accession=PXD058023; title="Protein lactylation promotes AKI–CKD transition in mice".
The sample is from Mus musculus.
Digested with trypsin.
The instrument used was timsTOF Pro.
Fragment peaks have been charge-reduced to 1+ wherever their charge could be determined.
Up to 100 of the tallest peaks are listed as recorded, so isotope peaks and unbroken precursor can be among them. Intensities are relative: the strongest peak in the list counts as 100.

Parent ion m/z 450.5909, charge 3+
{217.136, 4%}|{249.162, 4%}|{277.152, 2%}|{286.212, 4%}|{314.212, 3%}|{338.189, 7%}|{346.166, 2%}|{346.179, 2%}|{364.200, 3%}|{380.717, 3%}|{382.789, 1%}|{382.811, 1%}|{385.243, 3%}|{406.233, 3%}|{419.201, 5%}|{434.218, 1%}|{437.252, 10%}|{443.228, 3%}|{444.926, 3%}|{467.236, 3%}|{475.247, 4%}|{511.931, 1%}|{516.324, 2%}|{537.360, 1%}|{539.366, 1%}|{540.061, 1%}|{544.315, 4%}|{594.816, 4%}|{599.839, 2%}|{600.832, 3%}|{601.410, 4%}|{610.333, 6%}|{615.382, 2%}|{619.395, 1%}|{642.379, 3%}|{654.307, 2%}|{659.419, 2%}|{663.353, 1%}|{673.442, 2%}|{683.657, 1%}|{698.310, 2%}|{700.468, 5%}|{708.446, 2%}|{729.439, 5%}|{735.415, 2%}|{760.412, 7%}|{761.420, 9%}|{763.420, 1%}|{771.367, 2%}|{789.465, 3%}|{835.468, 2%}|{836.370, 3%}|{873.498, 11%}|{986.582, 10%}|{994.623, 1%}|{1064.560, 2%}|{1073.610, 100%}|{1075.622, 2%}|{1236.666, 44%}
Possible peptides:
  LYSLLAK[hydroxyisobutyryl]HYR | 0.90
PTMs: hydroxyisobutyrylation on K7
Intensity explained: 65%
Bonds covered: 7 of 9
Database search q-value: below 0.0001
Source protein: ADP-ribosylhydrolase ARH1 (Adprh, P54923)
Organism: Mus musculus
Neutral mass: 1348.751 Da
Order taken from the database: A6-K7, Y9-R10
Labelled peaks:
ion	m/z
y(8)+	1073.610
y(9)+	1236.666
y(6)+	873.498
y(6)++	437.252
y(7)+	986.582
y(5)+	760.412
y(2)+	338.189
y(9)-NH3++	610.333
a(2)+	249.162
y(3)+	475.247
internal-SLLA	385.243
y(5)++	380.717
b(3)-H2O+	346.179
b(2)+	277.152